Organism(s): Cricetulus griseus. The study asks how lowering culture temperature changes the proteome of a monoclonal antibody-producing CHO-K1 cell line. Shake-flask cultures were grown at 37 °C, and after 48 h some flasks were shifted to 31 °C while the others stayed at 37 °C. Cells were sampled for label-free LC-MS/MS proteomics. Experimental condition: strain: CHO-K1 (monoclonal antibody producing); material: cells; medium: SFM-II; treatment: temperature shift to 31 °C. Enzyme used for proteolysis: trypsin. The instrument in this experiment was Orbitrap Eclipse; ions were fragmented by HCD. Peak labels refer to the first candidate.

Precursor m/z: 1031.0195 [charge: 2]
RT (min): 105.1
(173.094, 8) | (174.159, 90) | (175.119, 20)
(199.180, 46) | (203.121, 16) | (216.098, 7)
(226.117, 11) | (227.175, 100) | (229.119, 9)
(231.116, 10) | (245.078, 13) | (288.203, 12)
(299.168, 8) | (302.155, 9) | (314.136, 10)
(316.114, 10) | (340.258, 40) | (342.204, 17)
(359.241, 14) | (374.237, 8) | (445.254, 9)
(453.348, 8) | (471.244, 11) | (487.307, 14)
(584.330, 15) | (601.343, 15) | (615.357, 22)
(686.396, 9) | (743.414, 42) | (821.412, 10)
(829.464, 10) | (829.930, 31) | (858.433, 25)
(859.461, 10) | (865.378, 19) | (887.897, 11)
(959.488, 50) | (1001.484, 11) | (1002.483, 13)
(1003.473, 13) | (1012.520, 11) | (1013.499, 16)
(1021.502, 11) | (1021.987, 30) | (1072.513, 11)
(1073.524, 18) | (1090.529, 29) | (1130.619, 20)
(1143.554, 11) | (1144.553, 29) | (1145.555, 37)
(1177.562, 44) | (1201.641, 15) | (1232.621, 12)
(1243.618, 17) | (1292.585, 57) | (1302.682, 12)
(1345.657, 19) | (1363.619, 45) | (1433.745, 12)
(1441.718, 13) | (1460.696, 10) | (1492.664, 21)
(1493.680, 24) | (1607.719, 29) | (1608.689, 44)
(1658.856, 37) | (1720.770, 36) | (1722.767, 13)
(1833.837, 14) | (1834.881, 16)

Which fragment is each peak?
m/z 175.119: y(1) +R
m/z 445.254: y(4) +NVG
m/z 601.343: y(6) +GV
m/z 829.464: y(8) +LD
m/z 1130.619: y(11) +STI
m/z 1201.641: y(12) +A
m/z 1433.745: y(14) +MT
m/z 1658.856: y(16) +PQ
m/z 829.930: y(16)^2+
m/z 231.116: b(2) +MV
m/z 302.155: b(3) +A
m/z 1232.621: b(12)
m/z 1460.696: b(14) +LD
m/z 821.412: y(16)-NH3^2+
m/z 203.121: a(2)

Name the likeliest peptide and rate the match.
{"MVATPQMTASTILDGVNVGR": "98%"}
Another precursor seems to contribute: IIILDEADSMTDGAQQALR [z=2] - b(2) 227.175, y(2) 288.203, b(3) 340.258, y(3) 359.241, y(5) 615.357, y(6) 686.396, y(7) 743.414, y(9) 959.488, y(10) 1090.529, y(11) 1177.562, y(12) 1292.585, y(14) 1492.664